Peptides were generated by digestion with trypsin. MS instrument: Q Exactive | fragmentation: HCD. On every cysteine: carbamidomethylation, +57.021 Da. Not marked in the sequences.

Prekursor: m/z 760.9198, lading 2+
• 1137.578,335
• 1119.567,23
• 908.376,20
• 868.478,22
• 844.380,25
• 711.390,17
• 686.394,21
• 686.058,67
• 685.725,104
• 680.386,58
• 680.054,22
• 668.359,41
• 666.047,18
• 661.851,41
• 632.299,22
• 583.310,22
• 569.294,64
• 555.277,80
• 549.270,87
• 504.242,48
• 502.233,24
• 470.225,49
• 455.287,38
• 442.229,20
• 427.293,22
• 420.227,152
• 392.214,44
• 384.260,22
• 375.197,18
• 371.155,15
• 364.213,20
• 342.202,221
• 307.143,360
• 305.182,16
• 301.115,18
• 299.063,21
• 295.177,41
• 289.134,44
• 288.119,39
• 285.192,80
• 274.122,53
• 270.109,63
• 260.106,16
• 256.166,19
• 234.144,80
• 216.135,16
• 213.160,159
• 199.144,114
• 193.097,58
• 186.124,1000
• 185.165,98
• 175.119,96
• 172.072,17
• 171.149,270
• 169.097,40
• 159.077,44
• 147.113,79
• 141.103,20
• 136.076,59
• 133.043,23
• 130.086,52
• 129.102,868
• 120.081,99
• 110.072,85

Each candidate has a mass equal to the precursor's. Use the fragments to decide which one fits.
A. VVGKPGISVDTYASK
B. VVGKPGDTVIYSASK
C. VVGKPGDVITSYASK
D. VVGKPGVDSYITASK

Which one? B, VVGKPGDTVIYSASK.

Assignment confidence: secure, 99%
Explained peaks:
129.102 → y1-H2O
130.086 → y1-NH3
136.076 → Imm-Y
147.113 → y1
171.149 → a2
199.144 → b2
216.135 → y2-H2O
234.144 → y2
256.166 → b3
270.109 → int PGD
285.192 → int VGK
305.182 → y3
371.155 → int PGDT
384.260 → b4
392.214 → y4
470.225 → int PGDTV
555.277 → y5
569.294 → y11 2+
583.310 → int PGDTVI
661.851 → y13 2+
668.359 → y6
711.390 → y14 2+
868.478 → y8
1119.567 → y11-H2O
1137.578 → y11